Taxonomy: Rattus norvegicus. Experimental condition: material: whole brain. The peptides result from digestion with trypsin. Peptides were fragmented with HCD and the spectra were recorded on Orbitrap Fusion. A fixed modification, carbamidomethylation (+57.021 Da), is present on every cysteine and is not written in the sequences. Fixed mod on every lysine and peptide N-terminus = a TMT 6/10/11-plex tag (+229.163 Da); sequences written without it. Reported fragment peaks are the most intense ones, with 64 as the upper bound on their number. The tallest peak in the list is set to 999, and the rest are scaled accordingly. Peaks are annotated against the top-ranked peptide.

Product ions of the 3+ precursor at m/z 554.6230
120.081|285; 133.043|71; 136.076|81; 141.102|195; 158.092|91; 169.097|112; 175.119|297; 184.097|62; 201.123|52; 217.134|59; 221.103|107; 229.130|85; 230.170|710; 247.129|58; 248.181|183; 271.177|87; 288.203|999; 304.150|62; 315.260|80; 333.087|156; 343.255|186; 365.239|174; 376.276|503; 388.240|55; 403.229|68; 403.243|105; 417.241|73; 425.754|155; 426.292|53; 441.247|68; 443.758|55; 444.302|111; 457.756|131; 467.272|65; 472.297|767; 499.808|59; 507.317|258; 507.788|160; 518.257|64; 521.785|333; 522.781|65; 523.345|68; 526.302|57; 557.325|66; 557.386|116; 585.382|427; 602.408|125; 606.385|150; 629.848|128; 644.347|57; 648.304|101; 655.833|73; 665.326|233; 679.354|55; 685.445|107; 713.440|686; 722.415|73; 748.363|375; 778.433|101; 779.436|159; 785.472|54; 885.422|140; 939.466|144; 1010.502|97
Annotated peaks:
  175.12 y1
  288.20 y2
  403.23 y3
  518.26 y4
  665.33 y5
  343.26 b1
  472.30 b2
  585.38 b3
  713.44 b4
  425.75 b5++
  158.09 y1-NH3
  271.18 y2-NH3
  648.30 y5-NH3
  748.36 y6-CH4SO
  885.42 y7-CH4SO
  417.24 b5-NH3++
  315.26 a1
  444.30 a2
  557.39 a3
  685.45 a4
  120.08 imm(F)
  230.17 cleaved tag
ID: LEIQHM(ox)FDDLR (0.99)
Calculated mass: 1660.8446 Da; Mass error: +1.6 ppm; Backbone bonds with an ion: 10 of 10; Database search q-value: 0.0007; Source protein: Mitogen-activated protein kinase kinase kinase 10 (Map3k10, D3ZG83); Protein's organism: Rattus norvegicus; Stretches of unproven order: none